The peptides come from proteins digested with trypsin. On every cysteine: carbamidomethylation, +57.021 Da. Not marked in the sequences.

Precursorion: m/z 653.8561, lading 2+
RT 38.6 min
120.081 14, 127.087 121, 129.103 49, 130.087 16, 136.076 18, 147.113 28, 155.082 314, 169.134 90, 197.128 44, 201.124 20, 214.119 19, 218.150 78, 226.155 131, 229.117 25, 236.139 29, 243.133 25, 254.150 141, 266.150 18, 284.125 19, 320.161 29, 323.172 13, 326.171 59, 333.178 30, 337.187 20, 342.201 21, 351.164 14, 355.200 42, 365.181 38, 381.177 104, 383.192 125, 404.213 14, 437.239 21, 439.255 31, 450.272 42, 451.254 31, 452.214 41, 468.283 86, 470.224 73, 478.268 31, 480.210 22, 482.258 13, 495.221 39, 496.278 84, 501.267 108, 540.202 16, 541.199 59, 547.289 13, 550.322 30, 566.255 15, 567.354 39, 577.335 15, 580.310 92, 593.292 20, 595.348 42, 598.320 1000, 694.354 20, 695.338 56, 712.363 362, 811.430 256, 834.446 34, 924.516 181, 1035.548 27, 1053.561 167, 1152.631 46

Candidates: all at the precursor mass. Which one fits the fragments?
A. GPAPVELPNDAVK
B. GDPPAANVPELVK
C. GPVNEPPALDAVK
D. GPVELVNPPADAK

D, i.e. GPVELVNPPADAK. For the b and y ions, the match counts are 4 for A, 1 for B, 5 for C and 16 for D.

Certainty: confident, 99%
What each peak is: 598.32 (y6), 712.36 (y7), 155.08 (b2), 811.43 (y8), 924.52 (y9), 1053.56 (y10), 254.15 (b3), 226.16 (a3), 383.19 (b4), 127.09 (a2), 501.27 (y5), 381.18 (internal PPAD), 580.31 (y6-18), 169.13 (internal PV-28), 468.28 (a5), 496.28 (b5), 218.15 (y2), 326.17 (internal PVE), 695.34 (y7-17), 129.10 (y1-18), 1152.63 (y11), 197.13 (internal PV), 355.20 (a4), 595.35 (b6), 452.21 (internal PPADA), 567.35 (a6), 365.18 (b4-18), 478.27 (b5-18), 439.26 (internal PVEL), 333.18 (y3), 236.14 (b3-18), 147.11 (y1), 1035.55 (y10-18), 243.13 (internal EL), 229.12 (internal VE), 342.20 (internal VEL), 694.35 (y7-18), 201.12 (y2-17), 284.13 (internal PAD), 214.12 (internal VN), 266.15 (internal PPA), 130.09 (y1-17), 577.34 (b6-18), 404.21 (y4)